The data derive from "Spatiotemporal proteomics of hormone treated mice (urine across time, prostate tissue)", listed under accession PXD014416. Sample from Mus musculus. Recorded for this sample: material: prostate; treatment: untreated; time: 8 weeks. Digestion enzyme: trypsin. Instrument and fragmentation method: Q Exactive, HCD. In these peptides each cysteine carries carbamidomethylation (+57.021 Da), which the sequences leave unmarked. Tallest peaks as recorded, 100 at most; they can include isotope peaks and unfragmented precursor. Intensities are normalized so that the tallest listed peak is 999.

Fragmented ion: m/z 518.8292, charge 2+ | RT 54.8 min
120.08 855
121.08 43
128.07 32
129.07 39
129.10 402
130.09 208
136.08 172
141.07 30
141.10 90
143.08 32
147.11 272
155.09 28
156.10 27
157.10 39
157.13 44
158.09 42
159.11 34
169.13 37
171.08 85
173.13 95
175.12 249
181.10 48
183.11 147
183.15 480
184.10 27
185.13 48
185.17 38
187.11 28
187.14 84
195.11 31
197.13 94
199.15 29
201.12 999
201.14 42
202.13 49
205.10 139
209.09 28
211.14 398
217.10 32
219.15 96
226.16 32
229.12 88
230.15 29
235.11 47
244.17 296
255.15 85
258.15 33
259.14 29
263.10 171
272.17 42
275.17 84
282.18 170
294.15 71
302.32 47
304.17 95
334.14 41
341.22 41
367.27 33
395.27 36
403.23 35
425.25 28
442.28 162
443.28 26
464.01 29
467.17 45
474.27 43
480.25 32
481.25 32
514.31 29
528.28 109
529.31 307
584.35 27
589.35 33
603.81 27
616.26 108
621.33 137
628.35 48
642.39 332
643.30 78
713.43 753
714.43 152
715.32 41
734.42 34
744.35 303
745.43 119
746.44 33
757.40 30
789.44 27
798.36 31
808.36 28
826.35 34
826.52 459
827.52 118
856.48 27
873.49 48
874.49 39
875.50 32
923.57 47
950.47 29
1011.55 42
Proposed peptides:
1) LPLAISPVAR (0.90)
2) IPLKDVVPR (0.05)
Share of listed intensity explained: 34% | Backbone bonds with an ion: 7 of 9 | Order taken from the database: P7-A9
Identified fragments (first sequence): 158.09 [y1-NH3]; 175.12 [y1]; 183.15 [a2]; 211.14 [b2]; 282.18 [int. PLA]; 367.27 [a4]; 395.27 [b4]; 425.25 [y4-NH3]; 442.28 [y4]; 443.28 [y4 M+1]; 529.31 [y5]; 642.39 [y6]; 713.43 [y7]; 714.43 [y7 M+1]; 826.52 [y8]; 827.52 [y8 M+1]; 923.57 [y9]
Looks chimeric with: FGVIFAGAQK/2 at m/z 519.29, with 147.11 [y1]; 205.10 [b2]; 275.17 [y2]; 304.17 [b3]; 403.23 [y4]; 474.27 [y5]; 621.33 [y6]; 734.42 [y7]